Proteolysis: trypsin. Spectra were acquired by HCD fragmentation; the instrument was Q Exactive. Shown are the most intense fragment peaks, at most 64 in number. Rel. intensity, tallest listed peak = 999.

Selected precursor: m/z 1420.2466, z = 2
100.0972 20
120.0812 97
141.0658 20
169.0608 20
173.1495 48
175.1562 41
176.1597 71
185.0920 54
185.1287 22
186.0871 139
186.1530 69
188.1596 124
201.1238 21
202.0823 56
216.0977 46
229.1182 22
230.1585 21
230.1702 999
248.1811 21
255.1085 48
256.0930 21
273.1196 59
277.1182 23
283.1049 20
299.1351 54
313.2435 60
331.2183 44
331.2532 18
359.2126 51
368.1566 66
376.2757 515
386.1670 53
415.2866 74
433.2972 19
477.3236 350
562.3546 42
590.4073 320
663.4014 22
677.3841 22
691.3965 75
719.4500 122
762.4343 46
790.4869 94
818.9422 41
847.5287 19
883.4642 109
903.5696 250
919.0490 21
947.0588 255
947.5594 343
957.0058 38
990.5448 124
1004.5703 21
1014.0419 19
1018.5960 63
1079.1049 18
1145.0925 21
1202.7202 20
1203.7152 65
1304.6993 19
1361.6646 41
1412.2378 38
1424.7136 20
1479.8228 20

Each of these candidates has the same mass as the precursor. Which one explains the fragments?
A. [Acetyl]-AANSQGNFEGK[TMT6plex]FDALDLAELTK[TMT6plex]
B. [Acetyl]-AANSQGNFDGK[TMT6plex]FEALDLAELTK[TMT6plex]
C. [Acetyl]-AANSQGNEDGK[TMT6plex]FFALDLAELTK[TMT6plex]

Best fit: B
b and y ions matched: 12 for A, 14 for B and 11 for C.

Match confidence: 0.99
Fragment matches: 230.17 = intact tag; 376.28 = y1+; 477.32 = y2+; 947.56 = y13++ 13C; 590.41 = y3+; 947.06 = y13++; 903.57 = y6+; 186.09 = AN internal; 719.45 = y4+; 120.08 = Imm-F; 790.49 = y5+; 691.40 = GK[TMT6plex]FE internal; 415.29 = GK[TMT6plex] internal; 368.16 = b4-H2O+; 1018.60 = y7+; 273.12 = ANS internal; 202.08 = NS internal; 185.09 = b2+; 299.14 = b3+; 386.17 = b4+; 255.11 = ANS-H2O internal; 216.10 = SQ internal; 562.35 = GK[TMT6plex]F internal; 1361.66 = b11+; 277.12 = FE internal; 229.12 = LD internal; 185.13 = AL internal; 677.38 = FDGK[TMT6plex] internal; 201.12 = LD-CO internal; 1004.57 = y14++; 1202.72 = y9+